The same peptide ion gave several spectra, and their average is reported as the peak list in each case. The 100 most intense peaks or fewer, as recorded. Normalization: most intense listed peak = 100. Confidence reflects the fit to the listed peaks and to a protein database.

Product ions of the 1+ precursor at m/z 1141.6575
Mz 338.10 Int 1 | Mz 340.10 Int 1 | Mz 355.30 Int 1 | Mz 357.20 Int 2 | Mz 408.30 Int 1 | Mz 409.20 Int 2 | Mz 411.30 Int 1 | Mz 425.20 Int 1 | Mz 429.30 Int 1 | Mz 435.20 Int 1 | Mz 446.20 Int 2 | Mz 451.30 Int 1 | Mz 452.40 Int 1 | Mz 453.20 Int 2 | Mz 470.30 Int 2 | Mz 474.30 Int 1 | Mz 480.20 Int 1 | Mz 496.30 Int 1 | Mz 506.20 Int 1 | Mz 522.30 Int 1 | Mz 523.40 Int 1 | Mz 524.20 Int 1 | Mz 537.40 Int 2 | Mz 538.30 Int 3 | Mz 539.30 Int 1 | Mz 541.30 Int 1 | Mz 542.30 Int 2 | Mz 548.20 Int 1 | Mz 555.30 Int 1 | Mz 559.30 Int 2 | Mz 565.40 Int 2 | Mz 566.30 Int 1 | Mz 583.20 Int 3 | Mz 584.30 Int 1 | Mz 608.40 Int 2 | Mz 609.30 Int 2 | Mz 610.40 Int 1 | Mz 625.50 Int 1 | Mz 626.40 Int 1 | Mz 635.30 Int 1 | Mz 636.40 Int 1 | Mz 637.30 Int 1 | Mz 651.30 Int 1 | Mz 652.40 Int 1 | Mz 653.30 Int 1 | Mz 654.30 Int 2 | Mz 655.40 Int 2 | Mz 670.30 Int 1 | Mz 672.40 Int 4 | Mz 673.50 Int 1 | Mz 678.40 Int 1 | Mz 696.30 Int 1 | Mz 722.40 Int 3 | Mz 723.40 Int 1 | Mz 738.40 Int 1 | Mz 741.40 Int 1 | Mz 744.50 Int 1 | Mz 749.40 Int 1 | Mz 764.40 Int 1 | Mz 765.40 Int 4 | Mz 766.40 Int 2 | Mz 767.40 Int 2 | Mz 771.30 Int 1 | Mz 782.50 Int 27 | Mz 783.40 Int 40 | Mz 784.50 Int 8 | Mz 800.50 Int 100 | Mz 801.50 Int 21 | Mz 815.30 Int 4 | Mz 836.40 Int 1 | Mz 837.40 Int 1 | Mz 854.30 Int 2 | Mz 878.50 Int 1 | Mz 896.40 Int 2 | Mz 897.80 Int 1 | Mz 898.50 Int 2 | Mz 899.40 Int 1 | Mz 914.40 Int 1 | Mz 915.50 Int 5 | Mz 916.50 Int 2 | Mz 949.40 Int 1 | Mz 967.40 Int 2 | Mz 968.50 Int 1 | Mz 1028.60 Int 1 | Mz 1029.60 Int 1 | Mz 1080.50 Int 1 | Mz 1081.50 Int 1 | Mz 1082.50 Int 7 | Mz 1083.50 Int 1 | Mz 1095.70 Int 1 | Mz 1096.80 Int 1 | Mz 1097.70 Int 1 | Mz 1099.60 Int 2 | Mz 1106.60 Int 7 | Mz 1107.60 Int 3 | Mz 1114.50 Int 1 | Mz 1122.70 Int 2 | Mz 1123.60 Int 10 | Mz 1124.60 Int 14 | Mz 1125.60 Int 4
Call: LIDQLLAEAR
Confidence: secure
Not ruled out: n/a
Mods: none
Molecular formula: C50H88N14O16
Explained intensity: 63%
Cleavages seen: 4 of 9
Protein's organism: Escherichia coli
Order not shown by the fragments: L6-R10
Peak identities:
559.30	y5
672.40	y6
673.50	y6 isotope
782.50	y7-H2O
783.40	y7-NH3
784.50	y7-NH3 isotope
800.50	y7
801.50	y7 isotope
915.50	y8
916.50	y8 isotope
1123.60	p-H2O
1124.60	p-NH3

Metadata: Species of origin: Escherichia coli. The experiment used CID for fragmentation. Fragment masses are of low resolution, good to about 0.5 m/z.